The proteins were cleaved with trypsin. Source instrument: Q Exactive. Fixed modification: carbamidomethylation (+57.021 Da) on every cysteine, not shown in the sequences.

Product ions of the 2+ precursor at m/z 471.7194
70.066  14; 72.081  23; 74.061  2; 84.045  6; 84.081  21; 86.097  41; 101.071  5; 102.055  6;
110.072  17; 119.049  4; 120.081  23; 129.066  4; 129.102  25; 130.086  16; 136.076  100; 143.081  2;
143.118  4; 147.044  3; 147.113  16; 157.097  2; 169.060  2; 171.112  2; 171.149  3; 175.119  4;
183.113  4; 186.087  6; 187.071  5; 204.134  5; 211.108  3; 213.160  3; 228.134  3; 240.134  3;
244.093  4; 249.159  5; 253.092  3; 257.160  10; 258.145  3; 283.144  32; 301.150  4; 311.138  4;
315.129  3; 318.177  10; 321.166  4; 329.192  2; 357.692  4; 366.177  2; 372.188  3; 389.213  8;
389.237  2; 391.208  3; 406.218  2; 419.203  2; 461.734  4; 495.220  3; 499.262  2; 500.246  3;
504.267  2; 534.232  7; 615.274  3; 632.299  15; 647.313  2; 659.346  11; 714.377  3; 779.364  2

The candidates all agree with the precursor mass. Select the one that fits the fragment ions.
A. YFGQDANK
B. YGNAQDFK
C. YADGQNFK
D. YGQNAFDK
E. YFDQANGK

E (YFDQANGK).

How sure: 99%
Matched peaks: {"immonium Q-NH3": 84.05, "immonium K-NH3": 84.08, "immonium Q": 101.07, "immonium F": 120.08, "y1-H2O": 129.10, "y1-NH3": 130.09, "immonium Y": 136.08, "y1": 147.11, "internal AN": 186.09, "y2": 204.13, "internal DQ": 244.09, "a2": 283.14, "y3-NH3": 301.15, "b2": 311.14, "internal DQA": 315.13, "y3": 318.18, "y4-NH3": 372.19, "y4": 389.21, "y5-NH3": 500.25, "y6-NH3": 615.27, "y6": 632.30, "y7": 779.36}